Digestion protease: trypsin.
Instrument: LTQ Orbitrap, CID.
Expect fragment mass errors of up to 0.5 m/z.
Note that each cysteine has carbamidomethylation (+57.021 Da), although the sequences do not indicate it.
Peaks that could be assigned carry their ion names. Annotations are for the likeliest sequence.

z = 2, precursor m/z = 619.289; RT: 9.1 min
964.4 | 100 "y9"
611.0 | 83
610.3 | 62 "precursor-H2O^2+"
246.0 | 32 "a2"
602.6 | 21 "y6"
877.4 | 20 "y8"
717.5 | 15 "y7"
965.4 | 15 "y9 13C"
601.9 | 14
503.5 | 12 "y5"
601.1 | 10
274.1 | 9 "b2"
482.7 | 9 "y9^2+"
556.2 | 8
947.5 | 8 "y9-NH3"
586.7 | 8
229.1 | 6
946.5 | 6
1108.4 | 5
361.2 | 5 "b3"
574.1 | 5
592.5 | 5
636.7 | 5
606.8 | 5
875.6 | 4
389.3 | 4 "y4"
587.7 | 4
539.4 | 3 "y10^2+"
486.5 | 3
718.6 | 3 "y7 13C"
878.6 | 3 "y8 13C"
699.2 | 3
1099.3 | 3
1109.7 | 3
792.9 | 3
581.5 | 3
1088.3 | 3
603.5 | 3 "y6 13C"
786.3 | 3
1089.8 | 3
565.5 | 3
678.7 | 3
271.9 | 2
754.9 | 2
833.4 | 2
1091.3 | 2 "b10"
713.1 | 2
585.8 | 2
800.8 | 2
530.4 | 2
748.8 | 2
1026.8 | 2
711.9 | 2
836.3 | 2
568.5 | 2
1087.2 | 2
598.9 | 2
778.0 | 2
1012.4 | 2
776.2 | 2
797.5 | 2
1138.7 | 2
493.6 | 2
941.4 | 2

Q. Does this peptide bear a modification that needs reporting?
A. No.

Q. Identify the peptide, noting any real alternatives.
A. CISCDVNGGKK, probability 99%

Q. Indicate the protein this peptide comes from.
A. Chemotaxis protein (FXB42_07805, A0A5D0WQ12, Acetobacterium wieringae), residues 67 to 77 (other genes whose proteins hold it: 2).

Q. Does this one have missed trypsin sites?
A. The number of missed sites is 1: after K10.

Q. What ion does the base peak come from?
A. The peak at m/z 964.4 belongs to y9, i.e. the last 9 residues (SCDVNGGKK), charge 1+.